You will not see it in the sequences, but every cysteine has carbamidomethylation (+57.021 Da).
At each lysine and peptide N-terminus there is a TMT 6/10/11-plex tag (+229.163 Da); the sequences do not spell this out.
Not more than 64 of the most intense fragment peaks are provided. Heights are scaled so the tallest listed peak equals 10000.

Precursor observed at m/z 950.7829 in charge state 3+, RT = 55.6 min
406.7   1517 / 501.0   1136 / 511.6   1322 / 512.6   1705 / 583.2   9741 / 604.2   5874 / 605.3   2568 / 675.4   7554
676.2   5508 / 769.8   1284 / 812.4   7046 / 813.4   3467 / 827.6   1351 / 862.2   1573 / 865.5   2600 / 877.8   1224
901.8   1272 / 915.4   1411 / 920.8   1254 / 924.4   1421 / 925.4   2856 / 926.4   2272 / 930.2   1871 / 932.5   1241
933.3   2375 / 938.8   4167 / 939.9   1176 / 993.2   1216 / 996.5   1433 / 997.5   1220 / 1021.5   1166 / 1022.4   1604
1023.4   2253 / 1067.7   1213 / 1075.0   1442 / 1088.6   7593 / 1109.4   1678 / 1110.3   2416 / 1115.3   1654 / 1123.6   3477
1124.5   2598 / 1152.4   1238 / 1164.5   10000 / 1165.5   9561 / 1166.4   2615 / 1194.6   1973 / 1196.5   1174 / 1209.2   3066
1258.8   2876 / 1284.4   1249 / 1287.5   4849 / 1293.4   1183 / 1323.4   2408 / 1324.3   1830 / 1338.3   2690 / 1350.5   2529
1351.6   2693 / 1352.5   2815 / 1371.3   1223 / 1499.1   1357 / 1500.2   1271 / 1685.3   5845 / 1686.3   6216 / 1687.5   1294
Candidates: {"LSSSGSNCSSSSEGEPAALHAGICVR via the M+1 peak": "55%"}
Assigned peaks: 406.7 -> y_7²⁺, 604.2 -> y_5 or b_4, 675.4 -> y_6, 769.8 -> b_14-H2O²⁺, 812.4 -> y_7, 813.4 -> y_7 iso1, 827.6 -> y_16²⁺, 925.4 -> y_8, 996.5 -> y_9, 1022.4 -> b_8, 1109.4 -> b_9, 1123.6 -> y_22²⁺ or b_21²⁺, 1152.4 -> b_22²⁺, 1164.5 -> y_11, 1196.5 -> b_10, 1338.3 -> b_25²⁺, 1350.5 -> y_13, 1351.6 -> y_13 iso1, 1352.5 -> b_12-H2O

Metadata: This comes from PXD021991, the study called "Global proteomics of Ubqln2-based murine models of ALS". The study covers Homo sapiens and Mus musculus. The sample: material: hippocampus; tmt channels: Ubqln2 knockout and wild type littermates mixed; method: TMT10-plex SPS-MS3, Orbitrap Fusion; fraction: 2. Protein cleavage by trypsin. Fragmentation used: CID. Low-resolution MS/MS; allow 0.5 m/z on fragment masses.